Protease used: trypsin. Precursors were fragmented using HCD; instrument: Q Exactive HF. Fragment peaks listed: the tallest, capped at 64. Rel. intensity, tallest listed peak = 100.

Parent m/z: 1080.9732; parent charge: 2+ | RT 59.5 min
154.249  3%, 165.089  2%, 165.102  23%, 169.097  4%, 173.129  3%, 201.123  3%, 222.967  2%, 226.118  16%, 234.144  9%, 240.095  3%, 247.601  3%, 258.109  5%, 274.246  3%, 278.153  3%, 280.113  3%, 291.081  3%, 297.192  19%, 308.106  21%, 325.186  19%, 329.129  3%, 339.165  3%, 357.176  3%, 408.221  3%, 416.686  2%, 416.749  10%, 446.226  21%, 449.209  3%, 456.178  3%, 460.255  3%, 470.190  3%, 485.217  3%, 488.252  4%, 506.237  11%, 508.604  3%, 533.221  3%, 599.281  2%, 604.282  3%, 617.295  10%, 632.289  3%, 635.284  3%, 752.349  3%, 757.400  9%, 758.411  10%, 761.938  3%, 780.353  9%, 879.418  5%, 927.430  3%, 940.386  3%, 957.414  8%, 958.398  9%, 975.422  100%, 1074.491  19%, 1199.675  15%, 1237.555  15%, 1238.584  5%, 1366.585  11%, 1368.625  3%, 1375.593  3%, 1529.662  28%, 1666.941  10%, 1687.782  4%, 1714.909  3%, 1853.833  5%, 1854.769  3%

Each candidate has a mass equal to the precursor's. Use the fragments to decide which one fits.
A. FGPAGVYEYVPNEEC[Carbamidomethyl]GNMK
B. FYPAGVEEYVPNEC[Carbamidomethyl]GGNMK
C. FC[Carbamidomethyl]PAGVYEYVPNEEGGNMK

The answer is FC[Carbamidomethyl]PAGVYEYVPNEEGGNMK, option C. Matched b and y ions stand at 2 for A, 3 for B and 14 for C.

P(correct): 0.99
Annotation: int PA 169.097, int PAG 226.118, y2 278.153, a2 280.113, b2 308.106, int PAGV 325.186, int C[Carbamidomethyl]PA 329.129, y4 449.209, int YEY 456.178, int PNEE 470.190, int PAGVY 488.252, y5 506.237, b5 533.221, int PAGVYE 617.295, b6 632.289, y6 635.284, y17++ 927.430, y9-H2O 957.414, y9-NH3 958.398, y9 975.422, y10 1074.491, y11 1237.555, y12 1366.585, y13 1529.662, y17 1853.833